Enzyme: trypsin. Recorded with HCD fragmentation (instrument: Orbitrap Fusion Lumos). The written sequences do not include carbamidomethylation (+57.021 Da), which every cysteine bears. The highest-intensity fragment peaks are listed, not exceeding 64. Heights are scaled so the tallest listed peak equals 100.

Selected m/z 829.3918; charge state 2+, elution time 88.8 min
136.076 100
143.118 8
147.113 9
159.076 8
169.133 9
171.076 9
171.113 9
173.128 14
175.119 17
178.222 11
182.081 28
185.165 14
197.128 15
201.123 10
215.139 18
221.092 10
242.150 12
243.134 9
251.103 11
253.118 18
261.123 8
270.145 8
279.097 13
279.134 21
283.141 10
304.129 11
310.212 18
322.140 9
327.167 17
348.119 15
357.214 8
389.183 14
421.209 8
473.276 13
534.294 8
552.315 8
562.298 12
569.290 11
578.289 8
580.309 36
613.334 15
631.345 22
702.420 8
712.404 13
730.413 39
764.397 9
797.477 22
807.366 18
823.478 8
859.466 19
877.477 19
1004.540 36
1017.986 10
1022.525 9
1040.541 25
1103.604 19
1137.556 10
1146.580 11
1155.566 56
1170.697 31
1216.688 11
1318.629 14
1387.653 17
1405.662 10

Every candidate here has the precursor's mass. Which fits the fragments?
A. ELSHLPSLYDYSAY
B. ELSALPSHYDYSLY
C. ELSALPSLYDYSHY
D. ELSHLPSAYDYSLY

Best fit: A
Matches (b and y ions) = 11 for A, 2 for B, 2 for C and 4 for D.

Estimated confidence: 99%
Assigned peaks:
y1+ +Y	182.081
y2+ +A	253.118
b2+ +EL	243.134
b5+ +SHL	580.309
b7+ +PS	764.397
b8+ +L	877.477
b9+ +Y	1040.541
b10+ +D	1155.566
b10++	578.289
b11+ +Y	1318.629
b12+ +S	1405.662
y3-H2O+	322.140
b5-H2O+	562.298
b8-H2O+	859.466
b9-H2O+	1022.525
b10-H2O+	1137.556
b12-H2O+	1387.653
a2+	215.139
a5+	552.315
SA internal	159.076
LS-CO internal	173.128
LS internal	201.123
YS internal	251.103
YD internal	279.097
immonium Y	136.076